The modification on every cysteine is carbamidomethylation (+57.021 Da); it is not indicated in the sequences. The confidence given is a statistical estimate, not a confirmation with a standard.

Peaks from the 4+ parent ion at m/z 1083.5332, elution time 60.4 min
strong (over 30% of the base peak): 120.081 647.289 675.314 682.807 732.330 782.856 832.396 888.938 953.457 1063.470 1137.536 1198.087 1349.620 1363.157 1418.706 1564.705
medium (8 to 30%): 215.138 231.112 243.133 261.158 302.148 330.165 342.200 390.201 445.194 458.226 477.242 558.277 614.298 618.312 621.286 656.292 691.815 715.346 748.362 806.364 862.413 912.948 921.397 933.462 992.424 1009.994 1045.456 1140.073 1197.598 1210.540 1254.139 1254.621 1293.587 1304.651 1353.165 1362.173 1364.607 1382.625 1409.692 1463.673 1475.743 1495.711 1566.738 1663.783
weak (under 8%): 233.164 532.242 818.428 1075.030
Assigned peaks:
477.242 → y4
614.298 → y5 +H
715.346 → y6 +T
862.413 → y7 +F
933.462 → y8 +A
1137.536 → y10 +GF
1349.620 → y12 +PD
675.314 → y12++
1463.673 → y13 +N
732.330 → y13++
1564.705 → y14 +T
782.856 → y14++
1663.783 → y15 +V
832.396 → y15++
888.938 → y16++ +I
953.457 → y17++ +E
1009.994 → y18++ +L
1140.073 → y20++ +IF
1197.598 → y21++ +D
1254.139 → y22++ +L
1304.651 → y23++ +T
1362.173 → y24++ +D
1418.706 → y25++ +L
215.138 → b2 +IT
458.226 → b4 +QD
621.286 → b5 +Y
806.364 → b7 +GQ
921.397 → b8 +D
992.424 → b9 +A
1063.470 → b10 +A
1210.540 → b11 +F
1382.625 → b13 +TA
1495.711 → b14 +I
532.242 → y9-NH3++
1075.030 → y19-NH3++
1353.165 → y24-H2O++
1409.692 → y25-H2O++
1045.456 → b10-H2O
1293.587 → b12-H2O
1364.607 → b13-H2O
233.164 → internal IF-CO
243.133 → internal LE
261.158 → internal IF
330.165 → internal LDT
342.200 → internal ILD
390.201 → internal FLE
445.194 → internal DTLD
120.081 → immonium F
Match: ITQDYGQDAAFTAILDTLDIFLEIVTNPDGFAFTHSTNR
Confidence: 99%
PTMs: none
Elemental formula: C195H292N48O64
Monoisotopic mass: 4330.1070 Da
Cleavages seen: 28 of 38

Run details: The biological material was derived from Homo sapiens. Peptides were produced with trypsin as the protease. Fragmentation was done with HCD.